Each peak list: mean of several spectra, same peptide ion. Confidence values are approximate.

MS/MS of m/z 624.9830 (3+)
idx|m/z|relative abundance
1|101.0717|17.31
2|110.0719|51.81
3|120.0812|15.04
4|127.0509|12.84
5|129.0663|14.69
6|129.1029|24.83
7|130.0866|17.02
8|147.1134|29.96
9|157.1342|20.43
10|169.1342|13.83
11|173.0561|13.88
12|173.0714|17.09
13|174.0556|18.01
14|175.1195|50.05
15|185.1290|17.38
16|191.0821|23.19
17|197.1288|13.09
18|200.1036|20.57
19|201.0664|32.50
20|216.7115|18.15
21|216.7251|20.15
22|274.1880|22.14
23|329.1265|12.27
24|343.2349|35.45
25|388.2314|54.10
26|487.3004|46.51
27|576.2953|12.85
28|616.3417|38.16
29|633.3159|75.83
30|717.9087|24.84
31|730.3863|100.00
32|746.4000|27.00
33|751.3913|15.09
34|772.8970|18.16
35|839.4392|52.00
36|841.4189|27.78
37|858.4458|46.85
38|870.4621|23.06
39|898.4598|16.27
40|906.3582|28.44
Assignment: GAAETIRENNALGAVC(cam)AR
Posterior probability: 90%
Other possibilities: nothing close
PTMs: carbamidomethylation on C16
Molecular formula: C75H129N27O27S
Intensity explained: 21%
Protein match: NAD-dependent dihydropyrimidine dehydrogenase subunit PreT (preT, P76440)
Organism: Escherichia coli
Peak annotations: a2 = 101.0717, b2 = 129.0663, y1 = 175.1195, b3 = 200.1036, y5 = 576.2953, y6 = 633.3159, y7 = 746.4000, y14²⁺ = 772.8970

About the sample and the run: Sample source (organism): Escherichia coli. Fragmentation was done with HCD.